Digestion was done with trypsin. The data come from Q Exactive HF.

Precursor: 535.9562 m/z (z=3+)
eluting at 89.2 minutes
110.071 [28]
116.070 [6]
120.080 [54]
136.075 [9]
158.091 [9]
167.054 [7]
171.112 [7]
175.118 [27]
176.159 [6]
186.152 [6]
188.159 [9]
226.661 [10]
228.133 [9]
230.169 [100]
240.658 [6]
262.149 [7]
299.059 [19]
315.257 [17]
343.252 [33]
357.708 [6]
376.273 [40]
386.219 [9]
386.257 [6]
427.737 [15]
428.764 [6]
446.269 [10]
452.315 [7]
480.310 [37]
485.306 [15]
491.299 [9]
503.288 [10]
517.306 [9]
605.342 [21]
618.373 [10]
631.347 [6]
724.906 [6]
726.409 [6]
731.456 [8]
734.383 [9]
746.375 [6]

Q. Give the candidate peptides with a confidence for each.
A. [+229.1629]-IHFSGTENDK[+229.1629]
Chance of being right: 99%
Runners-up: none close

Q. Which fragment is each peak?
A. 376.273 y1, 491.299 y2, 605.342 y3, 734.383 y4, 343.252 b1, 480.310 b2, 240.658 b2²⁺, 357.708 b4²⁺, 386.219 b5²⁺, 427.737 b6-H2O²⁺, 315.257 a1, 452.315 a2, 110.071 imm(H), 120.080 imm(F), 230.169 intact tag

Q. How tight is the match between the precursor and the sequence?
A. The deviation from the calculated m/z of 535.9594 is -6.0 ppm.

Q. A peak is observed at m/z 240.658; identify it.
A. m/z 240.658 is assigned as b2²⁺, that is, the first 2 residues (IH), charge 2+.

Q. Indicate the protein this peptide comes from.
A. Lipoprotein lipase (Lpl, Q06000, Rattus norvegicus), residues 347 to 356.